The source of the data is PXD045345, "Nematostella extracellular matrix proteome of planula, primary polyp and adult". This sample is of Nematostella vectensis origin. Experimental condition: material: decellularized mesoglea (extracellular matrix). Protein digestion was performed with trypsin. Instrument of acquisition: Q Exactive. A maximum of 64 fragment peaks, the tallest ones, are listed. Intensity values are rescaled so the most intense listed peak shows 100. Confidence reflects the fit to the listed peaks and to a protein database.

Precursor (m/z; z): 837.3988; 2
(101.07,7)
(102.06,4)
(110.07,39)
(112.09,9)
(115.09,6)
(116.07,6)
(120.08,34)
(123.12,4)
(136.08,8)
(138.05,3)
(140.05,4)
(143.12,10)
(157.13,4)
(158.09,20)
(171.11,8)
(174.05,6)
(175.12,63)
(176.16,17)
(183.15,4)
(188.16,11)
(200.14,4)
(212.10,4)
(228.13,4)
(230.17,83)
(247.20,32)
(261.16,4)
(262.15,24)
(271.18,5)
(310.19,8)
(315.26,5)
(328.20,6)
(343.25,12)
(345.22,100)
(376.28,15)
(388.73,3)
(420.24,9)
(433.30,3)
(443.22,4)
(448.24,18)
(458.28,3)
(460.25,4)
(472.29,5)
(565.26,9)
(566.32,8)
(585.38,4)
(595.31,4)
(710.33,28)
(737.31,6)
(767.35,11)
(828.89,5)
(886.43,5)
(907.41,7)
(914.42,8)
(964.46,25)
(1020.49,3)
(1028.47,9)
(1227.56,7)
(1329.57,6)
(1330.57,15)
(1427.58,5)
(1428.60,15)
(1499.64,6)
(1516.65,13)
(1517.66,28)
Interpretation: [TMT6plex]-W[Dioxidation]FDGFNWDGLR - strong, 90%
Formula: C76[13C]4H105N18[15N]O21
Precursor error: -0.4 ppm
Bond coverage: 9 of 10
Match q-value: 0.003
Source protein: cGMP-dependent protein kinase (NEMVEDRAFT_v1g244400, A7SCZ7)
Position in protein: 609-619
Protein's organism: Nematostella vectensis
Precursor neutral mass: 1672.783 Da
Peak identities: immonium R-17 112.09; immonium F 120.08; GL-28 internal 143.12; y1-17 158.09; GL internal 171.11; y1 175.12; intact tag 230.17; y2-17 271.18; y3-17 328.20; y3 345.22; a1 420.24; y4-17 443.22; b1 448.24; y4 460.25; b2 595.31; b3 710.33; b4 767.35; a5 886.43; b5 914.42; y8 964.46; b6 1028.47; b8 1329.57